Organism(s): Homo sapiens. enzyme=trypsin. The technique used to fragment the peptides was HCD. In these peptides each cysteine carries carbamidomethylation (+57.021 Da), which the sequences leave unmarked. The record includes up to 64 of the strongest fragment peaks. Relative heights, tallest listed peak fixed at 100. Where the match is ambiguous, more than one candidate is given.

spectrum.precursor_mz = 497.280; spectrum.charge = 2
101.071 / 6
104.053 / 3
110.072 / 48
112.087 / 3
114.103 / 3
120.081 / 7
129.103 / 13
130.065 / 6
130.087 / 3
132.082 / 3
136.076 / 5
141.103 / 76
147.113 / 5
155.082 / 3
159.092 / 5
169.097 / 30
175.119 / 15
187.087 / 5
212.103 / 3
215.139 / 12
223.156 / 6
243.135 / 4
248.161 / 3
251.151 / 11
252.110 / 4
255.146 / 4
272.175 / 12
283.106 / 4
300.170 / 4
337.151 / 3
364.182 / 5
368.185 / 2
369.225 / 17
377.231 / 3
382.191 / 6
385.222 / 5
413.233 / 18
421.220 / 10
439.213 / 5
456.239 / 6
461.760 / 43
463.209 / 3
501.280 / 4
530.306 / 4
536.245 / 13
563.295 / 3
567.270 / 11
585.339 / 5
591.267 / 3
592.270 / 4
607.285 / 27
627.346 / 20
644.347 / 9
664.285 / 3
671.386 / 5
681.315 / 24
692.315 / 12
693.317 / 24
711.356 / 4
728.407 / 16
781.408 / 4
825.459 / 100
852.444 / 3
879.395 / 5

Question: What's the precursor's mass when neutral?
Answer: 992.545 Da, found by subtracting 1.00728 from the m/z and multiplying the difference by 2.

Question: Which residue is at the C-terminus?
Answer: R, arginine.

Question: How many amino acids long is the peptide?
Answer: The peptide is 10 residues long.

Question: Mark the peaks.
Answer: 101.071 -> immonium Q; 112.087 -> immonium R-17; 141.103 -> a(2); 155.082 -> int(PG); 169.097 -> b(2); 175.119 -> y(1); 212.103 -> int(PGG); 215.139 -> int(LT); 255.146 -> y(2)-17; 272.175 -> y(2); 413.233 -> y(8)^2; 461.760 -> y(9)^2; 501.280 -> y(4); 671.386 -> y(6); 728.407 -> y(7); 825.459 -> y(8)

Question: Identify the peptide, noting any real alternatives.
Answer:
- APPGGLTQPR: 99%

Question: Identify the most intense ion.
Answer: It is y(8) at m/z 825.459: the last 8 residues (PGGLTQPR), charge 1+.

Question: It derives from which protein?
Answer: DNA-binding protein RFX5 (RFX5, P48382), residues 401 to 410.

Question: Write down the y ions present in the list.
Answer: y1, y2, y4, y6, y7, y8 and y9.

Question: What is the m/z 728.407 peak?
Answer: Ion y(7) is the peak at m/z 728.407: the last 7 residues (GGLTQPR), charge 1+.